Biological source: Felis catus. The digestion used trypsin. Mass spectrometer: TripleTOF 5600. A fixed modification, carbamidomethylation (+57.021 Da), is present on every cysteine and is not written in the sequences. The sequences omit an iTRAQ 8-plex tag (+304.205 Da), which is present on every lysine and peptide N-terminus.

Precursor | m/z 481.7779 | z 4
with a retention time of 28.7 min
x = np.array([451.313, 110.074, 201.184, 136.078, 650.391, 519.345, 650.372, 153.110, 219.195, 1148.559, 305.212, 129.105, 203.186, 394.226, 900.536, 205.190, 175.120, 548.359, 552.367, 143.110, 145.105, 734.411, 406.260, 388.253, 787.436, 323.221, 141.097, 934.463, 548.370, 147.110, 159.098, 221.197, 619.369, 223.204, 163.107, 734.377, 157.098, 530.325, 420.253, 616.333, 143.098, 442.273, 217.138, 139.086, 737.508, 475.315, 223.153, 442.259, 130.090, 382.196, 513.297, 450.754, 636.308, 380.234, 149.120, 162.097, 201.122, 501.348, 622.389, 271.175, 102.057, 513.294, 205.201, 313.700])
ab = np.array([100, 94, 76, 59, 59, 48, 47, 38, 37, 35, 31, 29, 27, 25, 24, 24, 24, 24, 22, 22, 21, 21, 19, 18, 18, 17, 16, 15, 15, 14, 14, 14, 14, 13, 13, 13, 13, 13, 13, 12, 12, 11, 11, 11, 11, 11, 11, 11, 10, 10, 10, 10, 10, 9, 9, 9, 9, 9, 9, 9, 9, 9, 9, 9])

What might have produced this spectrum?
TIMHLMINNTK
Chance of being right: 99%

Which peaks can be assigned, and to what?
y1 (451.31) | y2 (552.37) | b1 (406.26) | b2 (519.35) | b3 (650.39) | b4 (787.44) | b4²⁺ (394.23) | b5 (900.54) | a3 (622.39) | Imm-H (110.07) | tag ion (305.21)

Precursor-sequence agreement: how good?
The mass error is -3.7 ppm, as the calculated m/z is 481.7797.

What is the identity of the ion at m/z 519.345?
The signal at m/z 519.345 is annotated b2: the first 2 residues (TI), charge 1+.

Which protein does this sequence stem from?
dynamin GTPase (DNM2, A0ABI8AL26), residues 684 to 694; it is shared, with other genes numbering 1.

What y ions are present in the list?
y1 and y2.